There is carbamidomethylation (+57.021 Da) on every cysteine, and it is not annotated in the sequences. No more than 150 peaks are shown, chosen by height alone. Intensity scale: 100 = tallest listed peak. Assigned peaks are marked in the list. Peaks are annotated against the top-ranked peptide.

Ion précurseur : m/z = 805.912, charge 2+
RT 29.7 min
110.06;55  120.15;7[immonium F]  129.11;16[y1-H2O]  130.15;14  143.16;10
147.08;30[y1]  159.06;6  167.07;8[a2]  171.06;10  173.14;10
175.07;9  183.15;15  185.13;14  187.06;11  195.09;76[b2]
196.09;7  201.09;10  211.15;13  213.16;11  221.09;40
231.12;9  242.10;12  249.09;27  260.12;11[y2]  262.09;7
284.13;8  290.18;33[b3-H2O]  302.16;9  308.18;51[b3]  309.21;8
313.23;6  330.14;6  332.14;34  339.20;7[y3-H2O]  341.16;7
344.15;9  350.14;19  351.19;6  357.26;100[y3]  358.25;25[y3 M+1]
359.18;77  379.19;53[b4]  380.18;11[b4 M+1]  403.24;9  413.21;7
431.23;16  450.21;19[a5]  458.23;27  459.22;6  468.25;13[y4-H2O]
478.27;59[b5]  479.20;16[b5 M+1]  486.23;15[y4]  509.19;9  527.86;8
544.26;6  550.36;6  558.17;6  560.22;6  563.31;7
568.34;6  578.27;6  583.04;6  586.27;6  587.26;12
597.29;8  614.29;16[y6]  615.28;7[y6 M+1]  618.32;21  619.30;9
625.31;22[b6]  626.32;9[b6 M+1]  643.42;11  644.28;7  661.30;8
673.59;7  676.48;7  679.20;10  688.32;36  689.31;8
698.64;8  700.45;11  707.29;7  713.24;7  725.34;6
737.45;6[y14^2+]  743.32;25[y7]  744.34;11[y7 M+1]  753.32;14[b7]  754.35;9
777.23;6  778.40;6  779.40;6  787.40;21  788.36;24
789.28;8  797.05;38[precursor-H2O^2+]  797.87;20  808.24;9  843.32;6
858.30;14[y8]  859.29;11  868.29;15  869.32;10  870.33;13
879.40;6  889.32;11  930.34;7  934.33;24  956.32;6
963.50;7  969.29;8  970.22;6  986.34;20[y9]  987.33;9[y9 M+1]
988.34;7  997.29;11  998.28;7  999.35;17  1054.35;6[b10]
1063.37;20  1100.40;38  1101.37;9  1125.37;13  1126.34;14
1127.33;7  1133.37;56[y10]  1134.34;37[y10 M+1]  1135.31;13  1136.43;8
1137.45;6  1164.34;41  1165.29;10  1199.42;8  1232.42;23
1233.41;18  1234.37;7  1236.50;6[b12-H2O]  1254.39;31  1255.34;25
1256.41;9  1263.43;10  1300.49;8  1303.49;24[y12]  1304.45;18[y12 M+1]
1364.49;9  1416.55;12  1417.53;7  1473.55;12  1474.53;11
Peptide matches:
1. HGLAVFQDEGAEPLK | 99%
Formula: C72H111N19O23 | Intensity explained: 38% | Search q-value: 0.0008

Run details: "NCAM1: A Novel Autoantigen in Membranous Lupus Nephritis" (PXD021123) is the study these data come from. organism=Homo sapiens. Sample conditions: material: frozen kidney biopsy tissue; extract: IgG co-immunoprecipitation (protein G beads). Proteins were proteolysed with trypsin. These spectra were measured on Orbitrap Fusion Lumos. Fragment tolerance: 0.5 m/z.